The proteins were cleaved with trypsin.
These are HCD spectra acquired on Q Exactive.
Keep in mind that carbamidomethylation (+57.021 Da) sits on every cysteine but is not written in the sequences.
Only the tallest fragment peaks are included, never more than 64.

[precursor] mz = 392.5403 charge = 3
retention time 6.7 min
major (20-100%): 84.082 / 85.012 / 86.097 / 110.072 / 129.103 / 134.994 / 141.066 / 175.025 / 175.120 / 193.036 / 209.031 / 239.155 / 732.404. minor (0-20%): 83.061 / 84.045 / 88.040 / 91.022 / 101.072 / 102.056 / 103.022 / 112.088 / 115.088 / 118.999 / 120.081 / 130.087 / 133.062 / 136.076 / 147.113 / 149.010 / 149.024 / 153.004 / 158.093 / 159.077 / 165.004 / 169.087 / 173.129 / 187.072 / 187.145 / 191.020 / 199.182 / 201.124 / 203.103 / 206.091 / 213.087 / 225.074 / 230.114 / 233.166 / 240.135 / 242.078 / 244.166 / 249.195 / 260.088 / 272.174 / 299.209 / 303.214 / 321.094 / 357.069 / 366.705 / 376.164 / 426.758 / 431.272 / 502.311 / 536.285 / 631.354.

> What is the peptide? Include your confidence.
#1 ADGSLTEAQKR (very high, 99%)

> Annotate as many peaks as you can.
175.120,y1
303.214,y2
431.272,y3
502.311,y4
631.354,y5
732.404,y6
366.705,y6++
187.072,b2
158.093,y1-NH3
159.077,a2
242.078,internal-DGS-H2O
260.088,internal-DGS
84.045,immonium E-H2O
84.082,immonium K-NH3
86.097,immonium L/I
88.040,immonium D
101.072,immonium Q
102.056,immonium E
112.088,immonium R-NH3